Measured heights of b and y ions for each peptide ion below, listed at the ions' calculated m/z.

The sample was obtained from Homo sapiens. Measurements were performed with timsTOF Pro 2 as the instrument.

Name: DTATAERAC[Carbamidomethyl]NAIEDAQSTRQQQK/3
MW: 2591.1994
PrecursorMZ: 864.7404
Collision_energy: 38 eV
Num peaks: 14
403.230 513 y3
537.786 999 y9++
581.251 629 b11++
595.300 889 y10++
788.437 480 y6
859.376 979 b16++
875.469 370 y7
924.437 642 y16++
1003.528 551 y8
1095.496 480 b20++
1159.525 733 b21++
1161.495 175 b11
1189.592 272 y10
1223.554 500 b22++

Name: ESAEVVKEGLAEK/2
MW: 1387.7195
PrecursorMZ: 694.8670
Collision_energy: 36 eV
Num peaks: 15
276.155 226 y2
288.119 75 b3
516.230 575 b5
517.298 36 y5
615.298 42 b6
646.341 34 y6
743.393 34 b7
872.436 25 b8
873.504 999 y8
1042.542 72 b10
1101.615 321 y10
1113.579 168 b11
1172.652 44 y11
1242.621 151 b12
1259.684 20 y12

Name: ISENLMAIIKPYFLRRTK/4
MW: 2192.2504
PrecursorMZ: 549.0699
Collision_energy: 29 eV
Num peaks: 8
560.363 654 y4
604.867 518 y9++
661.409 728 y10++
717.951 654 y11++
753.469 555 y12++
818.990 999 y13++
875.532 524 y14++
932.553 506 y15++